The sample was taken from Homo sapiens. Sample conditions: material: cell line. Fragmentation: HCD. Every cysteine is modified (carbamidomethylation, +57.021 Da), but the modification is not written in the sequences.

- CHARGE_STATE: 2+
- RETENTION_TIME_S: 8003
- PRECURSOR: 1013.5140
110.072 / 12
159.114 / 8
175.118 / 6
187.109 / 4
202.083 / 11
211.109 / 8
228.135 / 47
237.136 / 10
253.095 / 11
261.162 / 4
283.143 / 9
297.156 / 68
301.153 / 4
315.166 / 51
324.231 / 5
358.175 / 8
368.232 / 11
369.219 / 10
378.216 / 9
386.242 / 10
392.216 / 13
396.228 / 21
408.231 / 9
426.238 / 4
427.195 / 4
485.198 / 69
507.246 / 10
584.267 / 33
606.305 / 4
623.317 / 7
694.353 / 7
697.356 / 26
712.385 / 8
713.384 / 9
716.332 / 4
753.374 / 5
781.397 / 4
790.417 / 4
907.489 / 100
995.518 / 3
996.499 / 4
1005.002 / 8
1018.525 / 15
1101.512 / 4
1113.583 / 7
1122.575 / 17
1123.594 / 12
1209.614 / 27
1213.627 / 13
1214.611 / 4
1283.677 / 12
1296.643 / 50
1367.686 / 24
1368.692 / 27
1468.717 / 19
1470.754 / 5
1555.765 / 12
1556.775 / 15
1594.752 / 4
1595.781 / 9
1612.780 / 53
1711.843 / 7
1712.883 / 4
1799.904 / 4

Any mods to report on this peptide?
No, there is none to report.

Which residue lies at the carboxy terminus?
Valine (V).

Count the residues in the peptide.
Peptide length = 20 residues.

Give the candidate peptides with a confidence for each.
INSVGSTASSSQPLLVHDDV
Chance of being right: 0.99

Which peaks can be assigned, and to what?
H immonium at 110.07; int(SV-CO) at 159.11; int(SV) at 187.11; int(NS) at 202.08; b2-NH3+ at 211.11; b2+ at 228.14; int(VH) at 237.14; int(HD) at 253.10; b3-H2O+ at 297.16; int(NSV) at 301.15; b3+ at 315.17; int(PLL) at 324.23; int(NSVG) at 358.18; b4-H2O+ at 396.23; int(SQPL) at 426.24; y4+ at 485.20; y5+ at 584.27; y6+ at 697.36; y8+ at 907.49; p-NH3++ at 1005.00; y9-NH3+ at 1018.53; b12-H2O+ at 1101.51; y10+ at 1122.58; y11+ at 1209.61; y12+ at 1296.64; y13+ at 1367.69; y13+ 13C at 1368.69; y14+ at 1468.72; y15+ at 1555.77; y15+ 13C at 1556.78; y16-H2O+ at 1594.75; y16+ at 1612.78; y17+ at 1711.84